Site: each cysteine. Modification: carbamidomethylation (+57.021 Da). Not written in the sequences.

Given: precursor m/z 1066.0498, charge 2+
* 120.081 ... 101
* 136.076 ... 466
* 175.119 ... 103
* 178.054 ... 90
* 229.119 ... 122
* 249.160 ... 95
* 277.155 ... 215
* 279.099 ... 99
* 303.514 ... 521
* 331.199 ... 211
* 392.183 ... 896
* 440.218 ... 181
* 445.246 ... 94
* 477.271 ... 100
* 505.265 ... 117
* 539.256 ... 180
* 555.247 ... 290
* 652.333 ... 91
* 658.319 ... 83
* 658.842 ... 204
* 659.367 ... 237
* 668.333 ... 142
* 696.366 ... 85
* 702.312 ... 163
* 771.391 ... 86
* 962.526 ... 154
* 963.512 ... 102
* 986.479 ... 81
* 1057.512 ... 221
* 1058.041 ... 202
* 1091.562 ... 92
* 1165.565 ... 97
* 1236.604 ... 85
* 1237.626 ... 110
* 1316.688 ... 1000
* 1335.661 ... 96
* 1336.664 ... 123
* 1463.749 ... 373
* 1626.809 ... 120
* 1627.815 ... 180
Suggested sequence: IDYLYFPQEGFVITNPSK (0.99)
Precursor error: +8.3 ppm
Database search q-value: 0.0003
Neutral mass: 2130.085 Da
What each peak is:
ion	m/z
y(12)	1316.688
b(3)	392.183
Imm-Y	136.076
y(13)	1463.749
internal-DYLY	555.247
y(6)	659.367
parent-17^2	1057.512
internal-YL	277.155
y(3)	331.199
y(12)^2	658.842
internal-YLY	440.218
y(14) 13C	1627.815
y(9)	962.526
b(5)	668.333
b(2)	229.119
y(14)	1626.809
b(4)	505.265
Imm-F	120.081
a(4)	477.271
internal-DY	279.099
internal-YL-28	249.160
y(4)	445.246
y(10)	1091.562
internal-PQEGFV	658.319

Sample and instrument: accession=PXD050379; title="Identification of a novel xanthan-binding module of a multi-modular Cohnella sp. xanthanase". Species of origin: Cohnella sp. The sample: strain: 56 VKM B-36720; genome: JAZDQE000000000; material: culture supernatant (secretome); extract: in-gel tryptic digest. Enzymatic digestion was performed using trypsin. The peptide ions were fragmented by HCD; the mass spectrometer was Q Exactive HF.